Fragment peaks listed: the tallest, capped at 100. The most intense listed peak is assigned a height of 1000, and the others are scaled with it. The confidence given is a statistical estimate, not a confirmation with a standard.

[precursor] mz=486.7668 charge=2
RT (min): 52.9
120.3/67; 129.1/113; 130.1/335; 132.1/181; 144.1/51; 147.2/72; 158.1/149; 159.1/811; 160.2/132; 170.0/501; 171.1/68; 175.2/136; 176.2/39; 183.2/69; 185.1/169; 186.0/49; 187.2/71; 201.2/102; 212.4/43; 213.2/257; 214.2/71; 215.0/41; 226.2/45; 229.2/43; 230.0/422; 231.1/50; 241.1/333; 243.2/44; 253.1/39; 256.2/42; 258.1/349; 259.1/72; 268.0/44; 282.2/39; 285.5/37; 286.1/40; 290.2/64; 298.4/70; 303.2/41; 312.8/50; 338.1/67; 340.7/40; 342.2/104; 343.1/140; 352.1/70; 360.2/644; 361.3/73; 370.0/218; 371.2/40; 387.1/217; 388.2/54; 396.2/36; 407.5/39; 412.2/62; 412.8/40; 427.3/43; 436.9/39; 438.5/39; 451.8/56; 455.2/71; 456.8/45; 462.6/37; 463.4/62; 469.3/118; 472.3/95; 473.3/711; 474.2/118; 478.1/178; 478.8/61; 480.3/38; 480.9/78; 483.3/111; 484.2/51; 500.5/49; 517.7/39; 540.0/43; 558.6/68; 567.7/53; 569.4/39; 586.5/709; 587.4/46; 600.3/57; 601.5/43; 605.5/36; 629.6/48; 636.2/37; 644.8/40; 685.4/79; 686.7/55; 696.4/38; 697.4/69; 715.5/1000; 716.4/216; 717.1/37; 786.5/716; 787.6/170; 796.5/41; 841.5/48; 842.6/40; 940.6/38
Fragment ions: 175.2: y1, 303.2: y2, 360.2: y3, 473.3: y4, 586.5: y5, 715.5: y6, 786.5: y7, 258.1: b2, 387.1: b3, 158.1: y1-NH3, 342.2: y3-H2O, 343.1: y3-NH3, 697.4: y6-H2O, 230.0: a2, 478.1: precursor-H2O++, 361.3: y3 M+1, 388.2: b3 M+1, 474.2: y4 M+1, 587.4: y5 M+1, 716.4: y6 M+1, 787.6: y7 M+1
Interpretation: WAELLGQR, probability 99%
PTMs: none; Formula: C44H69N13O12; Theoretical neutral mass: 971.5189 Da; Mass error: +0.2 ppm; Matched intensity: 48%; Bond coverage: 7 of 7; Protein match: Maltokinase (treS, A0A1S1P8L9); Measured neutral mass: 971.519 Da; Residues the ladder does not order: none

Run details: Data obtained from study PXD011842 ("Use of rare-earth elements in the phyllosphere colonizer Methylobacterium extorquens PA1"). Taxonomy: Methylorubrum extorquens PA1. Conditions of this sample: strain: PA1; material: bacterial cells; setting: in planta (Arabidopsis thaliana phyllosphere). The proteins underwent trypsin digestion. Measured on Orbitrap Fusion (HCD). Expect fragment mass errors of up to 0.5 m/z.